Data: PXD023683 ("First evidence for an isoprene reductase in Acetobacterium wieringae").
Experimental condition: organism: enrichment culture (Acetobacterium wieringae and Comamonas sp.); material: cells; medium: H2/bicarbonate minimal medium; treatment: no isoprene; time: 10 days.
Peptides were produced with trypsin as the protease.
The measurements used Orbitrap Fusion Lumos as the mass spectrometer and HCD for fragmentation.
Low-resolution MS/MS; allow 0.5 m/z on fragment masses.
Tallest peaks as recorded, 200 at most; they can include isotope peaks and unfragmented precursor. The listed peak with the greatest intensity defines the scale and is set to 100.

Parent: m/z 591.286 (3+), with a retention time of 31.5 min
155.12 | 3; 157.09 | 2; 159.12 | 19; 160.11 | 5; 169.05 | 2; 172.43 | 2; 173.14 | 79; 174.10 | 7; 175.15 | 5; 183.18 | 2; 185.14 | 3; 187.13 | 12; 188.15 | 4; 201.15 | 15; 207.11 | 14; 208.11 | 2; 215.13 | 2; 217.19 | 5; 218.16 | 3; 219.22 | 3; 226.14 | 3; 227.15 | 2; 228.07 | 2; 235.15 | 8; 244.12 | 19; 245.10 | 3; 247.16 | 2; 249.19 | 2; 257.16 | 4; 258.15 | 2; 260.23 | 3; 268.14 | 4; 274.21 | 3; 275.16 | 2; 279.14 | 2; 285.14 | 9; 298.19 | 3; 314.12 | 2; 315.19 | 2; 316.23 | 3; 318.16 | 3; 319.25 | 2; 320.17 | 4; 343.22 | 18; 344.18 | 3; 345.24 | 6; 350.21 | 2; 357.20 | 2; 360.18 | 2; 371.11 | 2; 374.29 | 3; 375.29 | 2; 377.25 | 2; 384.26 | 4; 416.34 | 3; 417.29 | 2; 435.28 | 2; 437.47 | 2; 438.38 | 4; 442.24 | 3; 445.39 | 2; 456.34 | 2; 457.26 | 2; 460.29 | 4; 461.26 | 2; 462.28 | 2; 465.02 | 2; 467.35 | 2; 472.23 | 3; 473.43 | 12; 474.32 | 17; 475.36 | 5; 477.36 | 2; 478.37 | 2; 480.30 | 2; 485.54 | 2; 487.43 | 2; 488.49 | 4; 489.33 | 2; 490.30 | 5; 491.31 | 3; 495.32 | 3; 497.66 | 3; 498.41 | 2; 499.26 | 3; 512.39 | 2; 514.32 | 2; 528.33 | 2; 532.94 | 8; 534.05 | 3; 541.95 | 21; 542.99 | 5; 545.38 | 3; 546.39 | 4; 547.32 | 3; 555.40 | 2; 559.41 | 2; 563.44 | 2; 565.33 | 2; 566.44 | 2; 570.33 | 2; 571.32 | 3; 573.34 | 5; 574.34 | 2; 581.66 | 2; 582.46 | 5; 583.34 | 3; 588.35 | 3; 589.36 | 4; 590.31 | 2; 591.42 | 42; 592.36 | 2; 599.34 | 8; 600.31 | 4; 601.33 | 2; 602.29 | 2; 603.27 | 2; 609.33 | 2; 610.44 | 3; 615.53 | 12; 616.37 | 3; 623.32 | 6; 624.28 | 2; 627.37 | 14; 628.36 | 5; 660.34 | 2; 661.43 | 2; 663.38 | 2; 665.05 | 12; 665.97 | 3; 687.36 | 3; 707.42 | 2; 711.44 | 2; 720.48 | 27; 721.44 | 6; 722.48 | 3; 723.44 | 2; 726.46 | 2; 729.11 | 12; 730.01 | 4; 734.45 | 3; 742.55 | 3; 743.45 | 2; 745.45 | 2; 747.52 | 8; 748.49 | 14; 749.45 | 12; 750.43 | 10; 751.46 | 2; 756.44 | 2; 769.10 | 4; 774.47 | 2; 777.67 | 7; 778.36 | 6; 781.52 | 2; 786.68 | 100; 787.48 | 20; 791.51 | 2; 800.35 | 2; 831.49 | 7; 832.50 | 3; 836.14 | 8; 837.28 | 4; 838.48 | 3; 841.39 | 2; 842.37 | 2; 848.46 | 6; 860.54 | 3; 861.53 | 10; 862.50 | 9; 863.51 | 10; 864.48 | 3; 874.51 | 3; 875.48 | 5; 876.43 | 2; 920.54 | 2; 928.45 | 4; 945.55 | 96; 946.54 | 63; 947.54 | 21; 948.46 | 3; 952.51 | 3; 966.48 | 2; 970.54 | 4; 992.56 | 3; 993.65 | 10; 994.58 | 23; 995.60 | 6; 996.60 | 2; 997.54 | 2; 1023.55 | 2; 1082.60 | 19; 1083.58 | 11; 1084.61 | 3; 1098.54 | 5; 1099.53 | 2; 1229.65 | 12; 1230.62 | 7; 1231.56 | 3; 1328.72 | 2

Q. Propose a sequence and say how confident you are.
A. TVDQVFHPQMDEGLR
Certainty: 0.99

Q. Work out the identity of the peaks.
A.
y3+	345.24
y4+	474.32
y6+	720.48
y7+	848.46
y8+	945.55
y8++	473.43
y9+	1082.60
y9++	541.95
y10+	1229.65
y10++	615.53
y11+	1328.72
y11++	665.05
y12++	729.11
y13++	786.68
b2+	201.15
b3+	316.23
y4-H2O+	456.34
y5-H2O+	571.32
y9-H2O++	532.94
b3-H2O+	298.19
a2+ or y3++	173.14
y4+ M+1	475.36
y6+ M+1	721.44
y8+ M+1	946.54
y9+ M+1	1083.58
y10+ M+1	1230.62

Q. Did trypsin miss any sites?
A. No.

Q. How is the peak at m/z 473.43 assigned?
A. The signal at m/z 473.43 corresponds to y8++, namely the last 8 residues (PQMDEGLR), charge 2+.

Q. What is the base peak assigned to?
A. Assignment for m/z 786.68: y13++, i.e. the last 13 residues (DQVFHPQMDEGLR), charge 2+.

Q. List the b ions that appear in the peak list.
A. b2 and b3.